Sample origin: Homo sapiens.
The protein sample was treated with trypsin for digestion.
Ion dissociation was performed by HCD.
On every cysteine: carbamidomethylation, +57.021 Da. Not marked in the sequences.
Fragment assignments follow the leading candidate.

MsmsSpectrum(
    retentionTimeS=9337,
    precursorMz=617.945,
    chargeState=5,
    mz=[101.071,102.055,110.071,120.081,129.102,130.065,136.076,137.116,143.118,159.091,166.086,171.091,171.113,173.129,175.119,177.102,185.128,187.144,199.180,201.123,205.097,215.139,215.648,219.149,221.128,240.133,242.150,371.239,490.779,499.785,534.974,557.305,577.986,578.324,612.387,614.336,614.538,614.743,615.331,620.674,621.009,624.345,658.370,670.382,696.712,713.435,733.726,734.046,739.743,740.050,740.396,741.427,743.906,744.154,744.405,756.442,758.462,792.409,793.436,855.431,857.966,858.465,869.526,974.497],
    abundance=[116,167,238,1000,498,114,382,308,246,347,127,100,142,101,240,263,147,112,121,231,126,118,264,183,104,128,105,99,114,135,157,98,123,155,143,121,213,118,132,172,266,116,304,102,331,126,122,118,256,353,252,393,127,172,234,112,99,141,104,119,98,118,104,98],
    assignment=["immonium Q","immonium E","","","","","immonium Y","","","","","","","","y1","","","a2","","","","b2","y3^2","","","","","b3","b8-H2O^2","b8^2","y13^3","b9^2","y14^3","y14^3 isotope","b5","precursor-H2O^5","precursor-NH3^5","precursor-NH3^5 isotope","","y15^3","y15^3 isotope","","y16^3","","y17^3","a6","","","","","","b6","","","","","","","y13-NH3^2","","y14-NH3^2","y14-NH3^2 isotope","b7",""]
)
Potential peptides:
1. ITRLQEKEDLQELNDRLAVYIDRVR (prob. 99%)
Mods: none
Molecular formula: C133H225N41O43
Bond coverage: 12 of 24
From protein: Prelamin-A/C (LMNA, P02545)
Location: 26-50
Species: Homo sapiens
Neutral mass: 3084.689 Da